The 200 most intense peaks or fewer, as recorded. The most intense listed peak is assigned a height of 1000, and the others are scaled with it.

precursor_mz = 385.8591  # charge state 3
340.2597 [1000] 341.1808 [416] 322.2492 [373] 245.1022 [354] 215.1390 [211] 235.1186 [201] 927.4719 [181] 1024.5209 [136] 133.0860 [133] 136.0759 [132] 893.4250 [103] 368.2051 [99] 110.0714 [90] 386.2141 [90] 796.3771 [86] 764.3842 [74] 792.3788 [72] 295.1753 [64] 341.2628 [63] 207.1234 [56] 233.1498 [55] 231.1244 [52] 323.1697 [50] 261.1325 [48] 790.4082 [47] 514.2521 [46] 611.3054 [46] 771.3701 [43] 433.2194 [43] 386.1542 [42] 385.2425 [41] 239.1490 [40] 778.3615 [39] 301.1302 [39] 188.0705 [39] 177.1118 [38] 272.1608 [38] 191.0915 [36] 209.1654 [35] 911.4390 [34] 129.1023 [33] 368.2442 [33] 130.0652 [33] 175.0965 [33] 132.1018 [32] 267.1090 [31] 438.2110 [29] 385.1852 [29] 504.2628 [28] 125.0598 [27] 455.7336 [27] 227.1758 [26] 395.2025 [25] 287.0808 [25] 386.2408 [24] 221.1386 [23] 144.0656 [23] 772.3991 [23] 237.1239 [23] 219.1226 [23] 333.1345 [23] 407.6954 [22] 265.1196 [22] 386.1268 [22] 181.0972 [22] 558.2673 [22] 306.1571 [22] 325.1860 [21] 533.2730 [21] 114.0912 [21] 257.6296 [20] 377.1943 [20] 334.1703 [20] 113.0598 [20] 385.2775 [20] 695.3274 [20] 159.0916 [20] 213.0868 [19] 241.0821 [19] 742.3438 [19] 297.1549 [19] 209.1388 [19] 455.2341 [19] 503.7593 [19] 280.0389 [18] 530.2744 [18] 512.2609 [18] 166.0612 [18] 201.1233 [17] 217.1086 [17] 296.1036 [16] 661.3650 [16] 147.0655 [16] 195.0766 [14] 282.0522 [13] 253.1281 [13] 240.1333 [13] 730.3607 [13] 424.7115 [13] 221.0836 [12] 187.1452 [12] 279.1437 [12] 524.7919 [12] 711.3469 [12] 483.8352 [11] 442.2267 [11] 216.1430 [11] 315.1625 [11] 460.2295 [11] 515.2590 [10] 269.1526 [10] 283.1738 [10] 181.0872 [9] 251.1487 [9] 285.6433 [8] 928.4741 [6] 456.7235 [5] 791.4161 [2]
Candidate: MPHEKHYTL
Reliability: very strong, 99%
PTMs: none
Chemical formula: C52H78N14O14S
Calculated mass: 1154.5543 Da
Mass error: +1.0 ppm
Intensity explained: 17%
Taxon: Homo sapiens
Precursor neutral mass: 1154.555 Da
Peak labels:
y1 132.1018
y2 233.1498
y4 533.2730
y5 661.3650
y6 790.4082
y7 927.4719
y8 1024.5209
y1-H2O 114.0912
y2-H2O 215.1390
y4-H2O 515.2590
y6-H2O 772.3991
y7-H2O²⁺ 455.2341
y8-H2O²⁺ 503.7593
b6-H2O 742.3438
immonium H 110.0714
immonium Y 136.0759
y2-H2O isotope 216.1430
y6 isotope 791.4161
y7 isotope 928.4741

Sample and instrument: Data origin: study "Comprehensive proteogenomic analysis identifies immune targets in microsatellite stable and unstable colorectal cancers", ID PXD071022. The material is from Homo sapiens. Sample details: material: primary tumor tissue (rectum); clinical group: rectum adenocarcinoma; extract: HLA class I peptides (W6/32 immunoprecipitation). These are peptides measured without any protease digest. The instrument used was Orbitrap Ascend.